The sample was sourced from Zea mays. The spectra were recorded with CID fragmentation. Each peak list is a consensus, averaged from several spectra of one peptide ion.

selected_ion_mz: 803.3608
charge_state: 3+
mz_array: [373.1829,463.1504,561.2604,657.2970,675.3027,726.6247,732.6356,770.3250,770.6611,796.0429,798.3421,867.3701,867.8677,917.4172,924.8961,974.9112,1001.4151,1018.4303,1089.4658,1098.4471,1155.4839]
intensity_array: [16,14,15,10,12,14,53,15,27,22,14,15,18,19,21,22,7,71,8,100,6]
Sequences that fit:
1. VLC[+57.0215]STNQPC[+57.0215]FLSHEDVENMK 90%
Share of listed intensity explained: 79%
Bond coverage: 7 of 19
Residues whose order the peaks leave open: Q7-S12, H13-K20
Peak labels: b(3) at 373.1829, int C[+57.0215]STN at 463.1504, b(5) at 561.2604, b(6)-H2O at 657.2970, b(6) at 675.3027, y(18) 3+ at 732.6356, y(19) 3+ at 770.3250, y(19) 3+ iso1 at 770.6611, y(14) 2+ at 867.3701, y(14) 2+ iso1 at 867.8677, y(16) 2+ at 974.9112, y(8) at 1001.4151, y(17) 2+ at 1018.4303, y(18) 2+ at 1098.4471